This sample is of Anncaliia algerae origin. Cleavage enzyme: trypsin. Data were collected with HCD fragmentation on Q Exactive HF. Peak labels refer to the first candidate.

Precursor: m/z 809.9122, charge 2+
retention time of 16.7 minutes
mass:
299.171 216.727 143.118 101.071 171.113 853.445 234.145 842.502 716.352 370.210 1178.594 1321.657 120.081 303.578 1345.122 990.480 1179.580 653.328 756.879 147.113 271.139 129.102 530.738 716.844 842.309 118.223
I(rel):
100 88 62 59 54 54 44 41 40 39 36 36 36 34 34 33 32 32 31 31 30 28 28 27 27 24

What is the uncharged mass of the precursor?
(m/z − 1.00728) × 2 = 1617.810 Da.

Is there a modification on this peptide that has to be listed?
The answer is no.

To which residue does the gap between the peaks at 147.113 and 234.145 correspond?
It works out to 87.032, which fits serine (S) (residue mass 87.032).

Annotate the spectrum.
mz,ion
101.071,imm(Q)
120.081,imm(F)
129.102,y1-H2O
143.118,a2
147.113,y1
171.113,b2
234.145,y2
271.139,internal QAA
299.171,b3
370.210,b4
653.328,y6
716.352,y14-NH3++
853.445,y8
1178.594,y11

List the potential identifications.
GIQAATSHSLGTNFSK (high, 99%)